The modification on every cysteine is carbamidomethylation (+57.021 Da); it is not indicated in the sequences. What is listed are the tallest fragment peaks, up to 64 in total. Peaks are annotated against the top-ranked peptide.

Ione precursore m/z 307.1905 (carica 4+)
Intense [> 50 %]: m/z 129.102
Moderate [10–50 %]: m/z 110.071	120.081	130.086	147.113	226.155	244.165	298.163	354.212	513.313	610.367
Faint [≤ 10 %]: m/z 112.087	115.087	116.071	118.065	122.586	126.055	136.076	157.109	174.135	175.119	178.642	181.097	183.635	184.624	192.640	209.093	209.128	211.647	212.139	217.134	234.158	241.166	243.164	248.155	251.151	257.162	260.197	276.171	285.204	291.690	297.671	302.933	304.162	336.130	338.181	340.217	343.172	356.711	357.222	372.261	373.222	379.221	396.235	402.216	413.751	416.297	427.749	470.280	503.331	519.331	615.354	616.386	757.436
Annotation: 147.113: y(1) +K; 244.165: y(2) +P; 122.586: y(2)++; 372.261: y(3) +K; 519.331: y(4) +F; 616.386: y(5) +P; 357.222: y(6)++ +P; 285.204: b(2) +RK; 192.640: b(3)++ +V; 513.313: b(4) +E; 257.162: b(4)++; 610.367: b(5) +P; 354.212: b(6)++ +P; 427.749: b(7)++ +F; 129.102: y(1)-H2O; 130.086: y(1)-NH3; 226.155: y(2)-H2O; 183.635: b(3)-H2O++; 248.155: b(4)-H2O++; 302.933: precursor-NH3++++; 276.171: int(FK); 373.222: int(PFK); 470.280: int(PPFK); 112.087: imm R-NH3; 120.081: imm F
Candidates: {"RKVEPPFKPK": "99%"}
Mods: none; Chemical formula: C58H96N16O13; Theoretical neutral mass: 1224.7343 Da; Bond coverage: 8 of 9; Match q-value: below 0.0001; Protein's organism: Mus musculus; Measured neutral mass: 1224.733 Da; Residues the ladder does not order: R1-K2

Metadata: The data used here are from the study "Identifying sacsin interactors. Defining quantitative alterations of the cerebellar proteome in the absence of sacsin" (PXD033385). The study's record names Homo sapiens and Mus musculus. Recorded for this sample: strain: C57BL/6; material: cerebellum; genotype: Sacs knockout; extract: whole tissue lysate (8 M urea); method: Orbitrap Exploris 480. Enzyme used for proteolysis: trypsin. Peptides were fragmented with HCD.